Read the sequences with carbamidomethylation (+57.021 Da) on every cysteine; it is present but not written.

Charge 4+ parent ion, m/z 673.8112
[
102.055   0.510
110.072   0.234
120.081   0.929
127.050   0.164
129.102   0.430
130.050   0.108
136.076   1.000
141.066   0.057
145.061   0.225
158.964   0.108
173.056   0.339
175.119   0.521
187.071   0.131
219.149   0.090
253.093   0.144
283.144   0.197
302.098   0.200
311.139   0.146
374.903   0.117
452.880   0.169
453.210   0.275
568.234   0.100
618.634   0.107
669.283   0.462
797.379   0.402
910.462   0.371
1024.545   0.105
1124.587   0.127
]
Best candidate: DGEYFVEHDGGNTFTILKTDYDR (confidence 0.90)
PTMs: none
Theoretical neutral mass: 2691.2089 Da
Bonds covered: 9 of 22
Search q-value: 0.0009
Precursor neutral mass: 2691.216 Da
Residues whose order the peaks leave open: D1-G2, Y4-F14, T15-I16, Y21-D22
Assigned peaks: 102.055: Imm-E, 110.072: Imm-H, 120.081: Imm-F, 136.076: Imm-Y, 145.061: a2, 173.056: b2, 175.119: y1, 187.071: internal-GE, 253.093: internal-HD, 283.144: internal-YF-CO, 302.098: b3, 311.139: internal-YF, 453.210: y3, 568.234: y4, 669.283: y5, 797.379: y6, 910.462: y7, 1124.587: y9

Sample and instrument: The biological material was derived from Rattus norvegicus. Experimental condition: method: nanoLC-MS/MS, data-dependent acquisition, label-free. Enzyme: trypsin.